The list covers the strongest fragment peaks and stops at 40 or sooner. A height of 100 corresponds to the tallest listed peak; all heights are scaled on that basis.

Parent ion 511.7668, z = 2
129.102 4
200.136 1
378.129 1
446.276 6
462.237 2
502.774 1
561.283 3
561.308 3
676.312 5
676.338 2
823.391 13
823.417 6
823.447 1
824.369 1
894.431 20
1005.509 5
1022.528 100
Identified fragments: b2 (200.136) | internal FDD (378.129) | y4 (446.276) | b4 (462.237) | y5 (561.308) | y6 (676.338) | y7 (823.391) | y8 (894.431) | prec (1022.528)
Leading candidate: KAFDDAISR
Estimated confidence: almost certain, 99%
Competing matches: -
Modifications: none
Chemical formula: C44H71N13O15
Theoretical neutral mass: 1021.5193 Da
Precursor mass error: -0.2 ppm
Cleavages seen: 5 of 8
Protein match: 14-3-3 protein gamma subtype (D915_007241, A0A2H1C3P3)
Stretches of unproven order: A6-R9

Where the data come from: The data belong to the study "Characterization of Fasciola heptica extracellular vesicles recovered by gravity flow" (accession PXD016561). Origin (species): Fasciola hepatica. Experimental condition: material: extracellular vesicles from excretory-secretory products; time: adult stage, 5 h culture; extract: gravity flow dialysis isolation. Digested with trypsin.